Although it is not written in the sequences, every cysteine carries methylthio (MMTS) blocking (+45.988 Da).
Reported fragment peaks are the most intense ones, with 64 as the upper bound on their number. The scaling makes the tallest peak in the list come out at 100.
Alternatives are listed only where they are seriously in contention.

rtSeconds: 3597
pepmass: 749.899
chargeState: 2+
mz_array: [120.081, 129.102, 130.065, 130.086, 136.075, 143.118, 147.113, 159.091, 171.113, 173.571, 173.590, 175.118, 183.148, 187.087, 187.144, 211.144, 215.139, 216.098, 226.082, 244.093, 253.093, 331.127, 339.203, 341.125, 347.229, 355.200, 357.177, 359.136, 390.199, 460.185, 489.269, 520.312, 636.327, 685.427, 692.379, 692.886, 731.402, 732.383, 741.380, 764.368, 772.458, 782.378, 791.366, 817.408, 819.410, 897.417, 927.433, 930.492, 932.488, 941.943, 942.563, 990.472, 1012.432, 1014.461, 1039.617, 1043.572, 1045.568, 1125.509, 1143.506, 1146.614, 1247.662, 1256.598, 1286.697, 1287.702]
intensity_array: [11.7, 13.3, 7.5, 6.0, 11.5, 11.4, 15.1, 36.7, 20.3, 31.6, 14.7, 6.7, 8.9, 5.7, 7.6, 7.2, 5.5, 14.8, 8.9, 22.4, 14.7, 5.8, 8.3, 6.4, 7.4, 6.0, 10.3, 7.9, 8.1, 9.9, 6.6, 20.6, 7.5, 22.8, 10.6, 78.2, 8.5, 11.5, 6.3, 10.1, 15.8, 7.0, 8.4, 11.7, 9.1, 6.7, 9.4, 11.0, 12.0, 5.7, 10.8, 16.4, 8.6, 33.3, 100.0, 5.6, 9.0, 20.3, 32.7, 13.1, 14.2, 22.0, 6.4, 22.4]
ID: GDWTPGLSPIQTVK 99%
Modifications: none
Chemical formula: C68H107N17O21
Theoretical neutral mass: 1497.7827 Da
Bond coverage: 7 of 13
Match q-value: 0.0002
Residues the ladder does not order: G1-W3, G6-L7, P9-Q11, T12-V13
Fragment assignments: y1-H2O 129.102, y1-NH3 130.086, y1 147.113, imm. W 159.091, internal PIQ 339.203, b3-H2O 341.125, y3 347.229, internal PGLS 355.200, b3 359.136, b4 460.185, y10++ 520.312, y6 685.427, p-NH3++ 741.380, y7 772.458, y9 942.563, y10 1039.617

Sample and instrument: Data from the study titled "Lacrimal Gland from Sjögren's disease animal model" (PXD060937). Material from Mus musculus was analysed. Sample details: material: lacrimal gland; strain: NOR/LtJ (NOD-derived); health: Sjögren's disease model (dry eye); time: 38 weeks of age; extract: urea lysate, S-Trap tryptic digest. Digest: trypsin. Mass spectrometer Orbitrap Fusion ETD, fragmentation HCD.